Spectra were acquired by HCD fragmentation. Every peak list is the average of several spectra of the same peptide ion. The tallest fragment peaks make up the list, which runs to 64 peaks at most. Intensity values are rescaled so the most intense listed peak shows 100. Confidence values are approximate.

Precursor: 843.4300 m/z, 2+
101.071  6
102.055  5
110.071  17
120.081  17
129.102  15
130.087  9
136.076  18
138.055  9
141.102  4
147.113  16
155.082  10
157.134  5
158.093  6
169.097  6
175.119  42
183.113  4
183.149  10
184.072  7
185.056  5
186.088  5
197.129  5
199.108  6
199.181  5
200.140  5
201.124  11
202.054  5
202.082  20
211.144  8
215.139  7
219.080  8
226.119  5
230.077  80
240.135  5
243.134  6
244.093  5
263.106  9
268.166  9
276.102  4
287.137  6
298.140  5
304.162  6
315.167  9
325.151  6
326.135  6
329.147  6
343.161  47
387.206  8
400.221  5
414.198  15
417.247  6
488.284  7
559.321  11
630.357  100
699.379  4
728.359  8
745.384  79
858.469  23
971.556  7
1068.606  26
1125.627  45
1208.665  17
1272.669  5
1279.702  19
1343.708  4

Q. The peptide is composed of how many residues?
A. 16 residues long.

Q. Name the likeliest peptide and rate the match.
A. NDIAM(ox)GPLIN(deam)AAALER - high, 99%

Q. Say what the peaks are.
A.
102.055	imm(E)
155.082	int(GP)
158.093	y1-NH3
175.119	y1
183.149	int(PL-CO)
202.082	a2
211.144	int(PL)
215.139	int(LE-CO)
219.080	int(AM(ox))
230.077	b2
243.134	int(LE)
268.166	int(GPL)
276.102	int(AM(ox)G)
287.137	y2-NH3
304.162	y2
315.167	a3
325.151	b3-H2O
326.135	b3-NH3
329.147	int(N(deam)AAA)
343.161	b3
400.221	y3-NH3
414.198	b4
417.247	y3
488.284	y4
559.321	y5
630.357	y6
728.359	y7-NH3
745.384	y7
858.469	y8
971.556	y9
1068.606	y10
1125.627	y11
1208.665	y12-CH4SO
1272.669	y12
1279.702	y13-CH4SO
1343.708	y13

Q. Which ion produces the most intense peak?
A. At m/z 630.357 the ion is y6, which denotes the last 6 residues (AAALER), charge 1+.

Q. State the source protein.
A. Lactaldehyde dehydrogenase (aldA, P25553), residues 321 to 336.

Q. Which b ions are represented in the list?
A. b2, b3 and b4.